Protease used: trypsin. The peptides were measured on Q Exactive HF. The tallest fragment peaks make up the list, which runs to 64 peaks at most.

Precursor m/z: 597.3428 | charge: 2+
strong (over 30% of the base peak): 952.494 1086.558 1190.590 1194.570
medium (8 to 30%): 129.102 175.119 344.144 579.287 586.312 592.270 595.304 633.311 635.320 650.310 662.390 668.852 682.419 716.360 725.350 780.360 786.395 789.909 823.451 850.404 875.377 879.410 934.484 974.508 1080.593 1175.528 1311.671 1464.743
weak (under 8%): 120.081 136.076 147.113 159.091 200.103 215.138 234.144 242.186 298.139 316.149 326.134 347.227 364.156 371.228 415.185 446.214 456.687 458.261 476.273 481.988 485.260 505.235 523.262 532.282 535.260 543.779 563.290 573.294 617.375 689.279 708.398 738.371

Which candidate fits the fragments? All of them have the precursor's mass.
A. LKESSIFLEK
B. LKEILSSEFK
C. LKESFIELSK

C fits best. Matched ions (b and y): 7 for A, 6 for B and 10 for C.

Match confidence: 0.99
Peak labels:
ion	m/z
y1 +K	147.113
y2 +S	234.144
y3 +L	347.227
y4 +E	476.273
y7 +SFI	823.451
y8 +E	952.494
y9 +K	1080.593
b2 +LK	242.186
b3 +E	371.228
b4 +S	458.261
y1-H2O	129.102
y8-H2O	934.484
y9-NH3 2+	532.282
immonium F	120.081